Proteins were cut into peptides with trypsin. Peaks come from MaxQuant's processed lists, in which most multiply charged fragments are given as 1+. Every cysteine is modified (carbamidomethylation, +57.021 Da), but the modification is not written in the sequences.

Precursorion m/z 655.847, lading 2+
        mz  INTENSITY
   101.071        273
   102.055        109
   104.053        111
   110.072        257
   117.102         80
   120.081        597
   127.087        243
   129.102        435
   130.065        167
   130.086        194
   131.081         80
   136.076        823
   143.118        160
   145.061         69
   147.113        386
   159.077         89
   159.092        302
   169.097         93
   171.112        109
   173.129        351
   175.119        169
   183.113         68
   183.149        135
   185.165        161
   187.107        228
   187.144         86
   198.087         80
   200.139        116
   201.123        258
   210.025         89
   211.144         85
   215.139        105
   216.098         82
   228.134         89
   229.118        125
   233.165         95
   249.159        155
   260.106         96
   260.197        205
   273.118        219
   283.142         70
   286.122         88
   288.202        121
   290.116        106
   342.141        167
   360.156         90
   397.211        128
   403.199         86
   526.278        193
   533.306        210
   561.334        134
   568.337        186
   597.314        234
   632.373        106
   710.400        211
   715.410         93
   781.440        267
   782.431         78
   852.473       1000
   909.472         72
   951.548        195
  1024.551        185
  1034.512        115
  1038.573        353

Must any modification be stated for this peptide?
No, nothing to report.

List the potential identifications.
SGQSVAALAGFFR [very high]

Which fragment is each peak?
{"immonium Q": 101.071, "immonium F": 120.081, "b2": 145.061, "y1": 175.119, "b3": 273.118, "b4-H2O": 342.141, "b4": 360.156, "y4": 526.278, "y5": 597.314, "y6": 710.400, "y7": 781.440, "y8": 852.473, "y9": 951.548, "y10": 1038.573}

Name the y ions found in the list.
y1, y4, y5, y6, y7, y8, y9 and y10.

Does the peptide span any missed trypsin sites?
Count: 0.

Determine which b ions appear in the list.
b2, b3 and b4.